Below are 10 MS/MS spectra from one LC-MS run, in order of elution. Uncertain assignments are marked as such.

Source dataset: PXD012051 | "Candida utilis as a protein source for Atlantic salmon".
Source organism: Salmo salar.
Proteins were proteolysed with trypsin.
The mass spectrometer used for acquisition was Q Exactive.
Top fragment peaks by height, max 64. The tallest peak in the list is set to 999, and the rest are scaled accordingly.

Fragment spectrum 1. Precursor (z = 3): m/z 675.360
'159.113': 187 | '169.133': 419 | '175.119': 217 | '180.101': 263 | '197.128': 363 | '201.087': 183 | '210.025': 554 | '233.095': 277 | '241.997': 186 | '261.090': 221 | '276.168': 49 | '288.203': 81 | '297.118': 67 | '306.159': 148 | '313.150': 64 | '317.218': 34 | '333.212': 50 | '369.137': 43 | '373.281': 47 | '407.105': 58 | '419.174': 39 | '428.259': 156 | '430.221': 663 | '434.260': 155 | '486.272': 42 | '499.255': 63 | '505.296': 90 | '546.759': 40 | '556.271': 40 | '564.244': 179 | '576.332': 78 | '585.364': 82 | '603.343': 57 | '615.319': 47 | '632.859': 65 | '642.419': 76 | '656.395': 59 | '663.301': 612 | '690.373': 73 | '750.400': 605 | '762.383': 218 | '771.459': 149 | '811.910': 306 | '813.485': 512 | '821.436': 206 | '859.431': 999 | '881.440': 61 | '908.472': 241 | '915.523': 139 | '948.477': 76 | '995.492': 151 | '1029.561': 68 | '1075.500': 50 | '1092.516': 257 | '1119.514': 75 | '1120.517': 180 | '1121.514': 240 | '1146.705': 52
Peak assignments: y3 = 333.212; y4 = 434.260; y5 = 505.296; y6 = 576.332; y8 = 750.400; y9 = 821.436; y10 = 908.472; y11 = 995.492; b6 = 642.419; b7 = 771.459; b9++ = 486.272; a2 = 159.113
Sequences that fit: {"SVKLTLEAEGSSASSAATVSK picked at isotope +1": "99%"}
Matched intensity: 19% | Bond coverage: 11 of 20 | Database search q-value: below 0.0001

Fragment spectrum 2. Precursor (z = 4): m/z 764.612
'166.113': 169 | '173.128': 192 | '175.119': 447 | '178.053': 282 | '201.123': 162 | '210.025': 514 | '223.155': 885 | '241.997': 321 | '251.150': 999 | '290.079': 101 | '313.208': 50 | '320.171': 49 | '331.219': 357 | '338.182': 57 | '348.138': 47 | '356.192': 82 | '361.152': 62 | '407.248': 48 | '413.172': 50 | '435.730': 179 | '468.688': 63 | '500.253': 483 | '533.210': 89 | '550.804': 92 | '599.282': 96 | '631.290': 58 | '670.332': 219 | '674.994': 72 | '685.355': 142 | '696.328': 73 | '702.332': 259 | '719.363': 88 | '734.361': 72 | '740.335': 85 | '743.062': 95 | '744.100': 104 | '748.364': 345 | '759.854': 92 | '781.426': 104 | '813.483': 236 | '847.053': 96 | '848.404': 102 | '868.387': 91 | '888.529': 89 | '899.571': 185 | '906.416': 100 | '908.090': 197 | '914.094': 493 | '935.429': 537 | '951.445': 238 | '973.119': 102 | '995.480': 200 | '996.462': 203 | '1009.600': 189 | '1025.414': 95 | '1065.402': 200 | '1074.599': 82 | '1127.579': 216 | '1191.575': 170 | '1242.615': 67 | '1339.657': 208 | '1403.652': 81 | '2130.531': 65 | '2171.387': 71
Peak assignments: y1 = 175.119; y2 = 331.219; y2++ = 166.113; y7++ = 435.730; y8++ = 500.253; y10++ = 631.290; y22+++ = 868.387; b2 = 251.150; b3 = 338.182; b6 = 740.335; y2-H2O = 313.208; y10-CH4SO++ = 599.282; b3-H2O = 320.171; a2 = 223.155; precursor-NH3++++ = 759.854; int(SLC[+57.0215]) = 361.152
Sequences that fit: {"HLSLC[+57.0215]EVEVNVGSRPDM[+15.9949]DEHLSSDRR picked at isotope +2": "85%"}
Matched intensity: 35% | Bond coverage: 9 of 25 | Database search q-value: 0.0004

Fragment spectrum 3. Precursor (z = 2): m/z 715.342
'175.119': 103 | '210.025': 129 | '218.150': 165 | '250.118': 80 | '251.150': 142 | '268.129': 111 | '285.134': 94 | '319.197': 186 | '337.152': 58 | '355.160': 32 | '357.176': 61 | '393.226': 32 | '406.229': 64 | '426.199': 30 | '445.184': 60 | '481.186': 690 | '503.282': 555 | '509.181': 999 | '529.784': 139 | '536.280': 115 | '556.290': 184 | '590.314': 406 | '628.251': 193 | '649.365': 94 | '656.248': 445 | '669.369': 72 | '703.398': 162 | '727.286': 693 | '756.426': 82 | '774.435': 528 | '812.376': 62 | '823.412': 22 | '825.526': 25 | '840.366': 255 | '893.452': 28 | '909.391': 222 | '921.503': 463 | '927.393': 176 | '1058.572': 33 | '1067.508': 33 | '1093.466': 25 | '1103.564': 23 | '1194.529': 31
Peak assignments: y2 = 218.150; y3 = 319.197; y4 = 406.229; y5 = 503.282; y6 = 590.314; y7 = 703.398; y8 = 774.435; y9 = 921.503; y10 = 1058.572; y10++ = 529.784; b4 = 509.181; b5 = 656.248; b6 = 727.286; b7 = 840.366; y8-H2O = 756.426; b8-H2O = 909.391; b10-H2O = 1093.466; b11-H2O = 1194.529; a4 = 481.186; a5 = 628.251; a7 = 812.376; int(LH) = 251.150; int(HF) = 285.134; int(PSTA) = 357.176
Sequences that fit: {"C[+39.9949]DLHFAISPSTAK": "70%"}

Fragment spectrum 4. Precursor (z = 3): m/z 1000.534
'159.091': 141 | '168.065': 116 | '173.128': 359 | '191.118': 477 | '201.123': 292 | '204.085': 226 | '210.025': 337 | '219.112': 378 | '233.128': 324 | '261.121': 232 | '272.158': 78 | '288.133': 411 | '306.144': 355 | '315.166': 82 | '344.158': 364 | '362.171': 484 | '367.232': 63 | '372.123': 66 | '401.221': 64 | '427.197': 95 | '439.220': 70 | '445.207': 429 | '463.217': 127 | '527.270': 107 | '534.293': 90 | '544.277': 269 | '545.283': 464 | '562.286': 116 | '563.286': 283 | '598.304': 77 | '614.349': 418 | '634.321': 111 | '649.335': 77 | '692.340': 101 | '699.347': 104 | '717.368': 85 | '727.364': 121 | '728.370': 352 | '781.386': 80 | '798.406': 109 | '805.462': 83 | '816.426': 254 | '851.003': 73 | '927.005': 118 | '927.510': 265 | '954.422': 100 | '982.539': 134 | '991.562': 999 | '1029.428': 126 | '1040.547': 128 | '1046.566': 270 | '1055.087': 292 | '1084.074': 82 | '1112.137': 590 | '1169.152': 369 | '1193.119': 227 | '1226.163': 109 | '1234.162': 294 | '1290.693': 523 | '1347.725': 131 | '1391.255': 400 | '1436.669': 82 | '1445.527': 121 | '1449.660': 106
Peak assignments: y5 = 614.349; y11 = 1347.725; y18++ = 1055.087; y20++ = 1169.152; y22++ = 1290.693; b2 = 219.112; b3 = 306.144; b13++ = 728.370; b21++ = 1193.119; y17-NH3++ = 982.539; y18-NH3++ = 1046.566; b3-H2O = 288.133; b4-H2O = 401.221; a2 = 191.118; int(SLN) = 315.166
Sequences that fit: {"AFSLNEDLQPALRPVTLTFRDPELQK picked at isotope +1": "20%", "AFSLNEDLQPALRPVTLTFRDPELQ[+0.9840]K": "5%"}

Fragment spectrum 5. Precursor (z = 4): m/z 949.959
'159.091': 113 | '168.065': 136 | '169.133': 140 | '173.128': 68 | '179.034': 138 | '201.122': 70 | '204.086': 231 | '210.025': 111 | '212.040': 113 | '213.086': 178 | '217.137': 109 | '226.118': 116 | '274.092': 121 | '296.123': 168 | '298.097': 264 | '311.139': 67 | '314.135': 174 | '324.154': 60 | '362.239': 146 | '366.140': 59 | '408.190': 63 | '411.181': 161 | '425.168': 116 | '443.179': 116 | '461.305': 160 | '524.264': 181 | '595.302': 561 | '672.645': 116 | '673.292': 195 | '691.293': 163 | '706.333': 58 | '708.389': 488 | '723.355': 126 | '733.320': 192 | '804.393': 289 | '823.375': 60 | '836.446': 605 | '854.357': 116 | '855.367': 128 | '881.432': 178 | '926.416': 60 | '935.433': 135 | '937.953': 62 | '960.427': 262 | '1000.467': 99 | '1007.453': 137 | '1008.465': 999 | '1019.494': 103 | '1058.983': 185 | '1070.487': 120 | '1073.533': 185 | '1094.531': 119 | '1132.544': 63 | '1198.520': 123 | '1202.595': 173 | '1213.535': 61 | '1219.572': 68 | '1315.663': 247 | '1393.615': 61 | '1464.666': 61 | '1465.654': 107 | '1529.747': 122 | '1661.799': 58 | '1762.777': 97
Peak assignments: y3 = 362.239; y4 = 461.305; y9 = 1073.533; y10 = 1202.595; y11 = 1315.663; y13 = 1529.747; y15++ = 881.432; y16++ = 937.953; y17++ = 1019.494; b2 = 201.122; a2 = 173.128
Sequences that fit: {"LSNVNQM[+15.9949]EHGETGVVFYLTMDVLETDC[+57.0215]HVVSKK picked at isotope +1": "80%"}

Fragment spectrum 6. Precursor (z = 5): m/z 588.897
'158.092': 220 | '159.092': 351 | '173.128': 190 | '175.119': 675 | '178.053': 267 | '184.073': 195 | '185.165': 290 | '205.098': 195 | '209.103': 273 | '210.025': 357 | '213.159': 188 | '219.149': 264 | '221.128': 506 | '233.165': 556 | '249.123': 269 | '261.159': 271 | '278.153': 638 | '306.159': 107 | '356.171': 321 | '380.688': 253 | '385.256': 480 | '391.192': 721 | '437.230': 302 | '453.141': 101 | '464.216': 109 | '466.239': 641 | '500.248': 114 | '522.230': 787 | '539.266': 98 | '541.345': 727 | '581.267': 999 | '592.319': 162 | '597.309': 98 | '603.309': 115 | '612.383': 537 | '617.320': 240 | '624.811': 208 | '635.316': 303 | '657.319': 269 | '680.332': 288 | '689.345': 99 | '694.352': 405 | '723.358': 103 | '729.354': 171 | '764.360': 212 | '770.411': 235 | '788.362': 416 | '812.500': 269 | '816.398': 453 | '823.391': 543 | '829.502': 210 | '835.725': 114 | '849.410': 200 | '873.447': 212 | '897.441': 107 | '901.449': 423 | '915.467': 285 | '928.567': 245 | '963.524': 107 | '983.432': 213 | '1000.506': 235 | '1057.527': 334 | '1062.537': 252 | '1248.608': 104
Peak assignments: y2 = 278.153; y4 = 464.216; y5 = 592.319; y7 = 816.398; y8 = 915.467; y9 = 1062.537; y10 = 1248.608; y10++ = 624.811; b6 = 788.362; b7 = 901.449; b8 = 1000.506; b9 = 1057.527; y14-NH3++ = 823.391; b12-NH3++ = 680.332; a7 = 873.447; Imm-W = 159.092
Sequences that fit: {"MAGRWWIVGFATNAQWFVSHKADMK picked at isotope +3": "85%"}
Matched intensity: 26% | Bond coverage: 11 of 24 | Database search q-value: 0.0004

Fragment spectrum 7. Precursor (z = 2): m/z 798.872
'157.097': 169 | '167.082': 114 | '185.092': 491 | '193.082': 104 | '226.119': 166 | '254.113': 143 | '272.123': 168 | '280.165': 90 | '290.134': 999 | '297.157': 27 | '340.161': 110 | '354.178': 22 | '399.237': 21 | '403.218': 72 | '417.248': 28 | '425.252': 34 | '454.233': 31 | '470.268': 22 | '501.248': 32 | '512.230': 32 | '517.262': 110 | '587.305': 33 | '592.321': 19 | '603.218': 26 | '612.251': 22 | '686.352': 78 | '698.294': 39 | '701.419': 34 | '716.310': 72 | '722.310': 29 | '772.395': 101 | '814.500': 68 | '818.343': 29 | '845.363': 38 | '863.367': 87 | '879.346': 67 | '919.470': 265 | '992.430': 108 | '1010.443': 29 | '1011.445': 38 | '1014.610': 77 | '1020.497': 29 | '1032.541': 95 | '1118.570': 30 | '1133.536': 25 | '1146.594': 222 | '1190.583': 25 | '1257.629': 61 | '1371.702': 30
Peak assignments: y2 = 193.082; y3 = 290.134; y4 = 403.218; y6 = 587.305; b9 = 716.310; b10 = 863.367; b11 = 1010.443; y3-H2O = 272.123; b7-H2O = 512.230; b9-H2O = 698.294; b10-H2O = 845.363; b11-H2O = 992.430
Sequences that fit: {"LGGGGGMGEFFPSLPSS": "90%"}
Matched intensity: 37% | Bond coverage: 6 of 16 | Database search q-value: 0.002

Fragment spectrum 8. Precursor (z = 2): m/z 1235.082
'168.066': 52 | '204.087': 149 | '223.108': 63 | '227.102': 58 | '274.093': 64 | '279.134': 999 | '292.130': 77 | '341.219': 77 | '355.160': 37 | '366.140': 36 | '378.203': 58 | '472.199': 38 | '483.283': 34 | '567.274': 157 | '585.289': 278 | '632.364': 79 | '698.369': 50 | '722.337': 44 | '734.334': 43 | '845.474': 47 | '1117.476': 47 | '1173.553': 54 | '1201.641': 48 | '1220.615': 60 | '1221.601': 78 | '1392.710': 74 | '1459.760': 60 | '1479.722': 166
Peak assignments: y2 = 279.134; y3 = 378.203; b4 = 472.199; b5 = 585.289; b6 = 698.369; b5-H2O = 567.274; int(PE) = 227.102; int(INL) = 341.219
Sequences that fit: {"EDINLIVSNTPEAENTGYMVPY": "60%"}

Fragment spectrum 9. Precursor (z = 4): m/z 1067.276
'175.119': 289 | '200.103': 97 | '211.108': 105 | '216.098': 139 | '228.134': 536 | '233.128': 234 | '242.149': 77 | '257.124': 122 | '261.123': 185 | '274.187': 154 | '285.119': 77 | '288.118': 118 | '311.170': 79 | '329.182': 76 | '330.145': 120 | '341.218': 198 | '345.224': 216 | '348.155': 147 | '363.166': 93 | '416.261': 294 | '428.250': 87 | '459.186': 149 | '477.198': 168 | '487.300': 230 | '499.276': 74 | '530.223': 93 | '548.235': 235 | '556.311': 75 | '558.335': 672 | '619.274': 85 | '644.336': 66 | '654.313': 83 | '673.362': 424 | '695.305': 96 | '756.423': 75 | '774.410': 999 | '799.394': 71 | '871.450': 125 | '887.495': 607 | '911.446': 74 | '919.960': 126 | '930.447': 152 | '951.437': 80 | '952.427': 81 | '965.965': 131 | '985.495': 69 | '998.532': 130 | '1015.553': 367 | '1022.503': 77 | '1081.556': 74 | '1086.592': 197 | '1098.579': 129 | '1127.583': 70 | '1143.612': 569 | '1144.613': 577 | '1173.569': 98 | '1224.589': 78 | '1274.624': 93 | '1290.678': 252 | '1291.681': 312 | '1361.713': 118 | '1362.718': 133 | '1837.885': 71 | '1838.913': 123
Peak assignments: y1 = 175.119; y17++ = 930.447; y28+++ = 985.495; b4 = 428.250; b5 = 556.311
Sequences that fit: {"KPTTQPAAATTEDPAIQSSDPKGNSSIHTAMQARSTVEGER": "35%"}

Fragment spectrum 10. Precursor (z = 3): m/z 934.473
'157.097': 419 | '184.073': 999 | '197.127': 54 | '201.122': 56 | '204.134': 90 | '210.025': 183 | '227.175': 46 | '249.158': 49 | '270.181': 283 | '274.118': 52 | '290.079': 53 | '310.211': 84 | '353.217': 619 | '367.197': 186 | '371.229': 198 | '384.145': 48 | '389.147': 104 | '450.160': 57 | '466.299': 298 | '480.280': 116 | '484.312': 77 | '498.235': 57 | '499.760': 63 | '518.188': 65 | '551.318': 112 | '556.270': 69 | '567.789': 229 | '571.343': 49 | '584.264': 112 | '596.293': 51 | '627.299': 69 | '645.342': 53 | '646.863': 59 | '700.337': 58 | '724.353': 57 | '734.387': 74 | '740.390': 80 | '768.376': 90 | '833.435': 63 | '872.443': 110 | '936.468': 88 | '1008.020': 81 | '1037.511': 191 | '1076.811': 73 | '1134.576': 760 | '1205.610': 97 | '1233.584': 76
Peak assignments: y2 = 204.134; y3 = 367.197; y4 = 480.280; y5 = 551.318; y9 = 936.468; y11 = 1134.576; y11++ = 567.789; y12 = 1205.610; b1 = 157.097; b2 = 270.181; b3 = 371.229; b4 = 484.312; b7 = 872.443; b3-H2O = 353.217; b4-H2O = 466.299; int(C[+57.0215]E) = 290.079; int(C[+57.0215]EV) = 389.147; int(C[+57.0215]EVE) = 518.188; int(PTGDNV) = 584.264
Sequences that fit: {"[+43.0058]-LLTLC[+57.0215]EVEVYGYLAPTGDNVALYGK": "90%"}
Matched intensity: 58% | Bond coverage: 12 of 24 | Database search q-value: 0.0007